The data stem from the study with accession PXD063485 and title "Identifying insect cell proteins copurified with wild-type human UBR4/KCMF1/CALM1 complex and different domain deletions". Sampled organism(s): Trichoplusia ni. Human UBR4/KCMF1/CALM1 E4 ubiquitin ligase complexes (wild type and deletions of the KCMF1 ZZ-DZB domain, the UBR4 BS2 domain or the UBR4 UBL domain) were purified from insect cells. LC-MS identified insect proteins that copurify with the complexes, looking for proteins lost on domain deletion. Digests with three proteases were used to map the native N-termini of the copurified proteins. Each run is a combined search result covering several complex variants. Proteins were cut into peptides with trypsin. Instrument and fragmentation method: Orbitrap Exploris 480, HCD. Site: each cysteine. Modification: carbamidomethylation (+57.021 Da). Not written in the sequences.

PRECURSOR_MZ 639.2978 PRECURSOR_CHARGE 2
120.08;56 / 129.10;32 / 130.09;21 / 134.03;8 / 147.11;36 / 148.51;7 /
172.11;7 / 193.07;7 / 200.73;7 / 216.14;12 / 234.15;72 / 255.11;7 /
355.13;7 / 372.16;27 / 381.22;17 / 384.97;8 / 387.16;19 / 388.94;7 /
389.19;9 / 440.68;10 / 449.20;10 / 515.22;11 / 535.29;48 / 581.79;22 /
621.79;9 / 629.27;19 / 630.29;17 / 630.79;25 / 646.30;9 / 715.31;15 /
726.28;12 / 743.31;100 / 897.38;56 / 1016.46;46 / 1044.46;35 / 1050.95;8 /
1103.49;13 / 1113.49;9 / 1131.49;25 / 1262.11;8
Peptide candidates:
1. DRDQNNPGFSK	99%
Elemental formula: C52H80N18O20
Error: +1.1 ppm
Intensity explained: 90%
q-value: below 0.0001
From protein: Protein PRRC2C-like (LOC113493000, A0A7E5VE28)
Measured neutral mass: 1276.581 Da
Order not fixed by the main ion series: R2-D3, P7-G8
Fragment ions: imm F at 120.08 | y1-18 at 129.10 | y1-17 at 130.09 | y1 at 147.11 | y2-18 at 216.14 | y2 at 234.15 | b2-17 at 255.11 | b6(2+) at 372.16 | y3 at 381.22 | b3 at 387.16 | internal PGFS at 389.19 | b8-17(2+) at 440.68 | b8(2+) at 449.20 | b4 at 515.22 | y5 at 535.29 | y10(2+) at 581.79 | b5 at 629.27 | p-18(2+) at 630.29 | p-17(2+) at 630.79 | a6 at 715.31 | b6-17 at 726.28 | b6 at 743.31 | b8 at 897.38 | a9 at 1016.46 | b9 at 1044.46 | a10 at 1103.49 | b10-18 at 1113.49 | b10 at 1131.49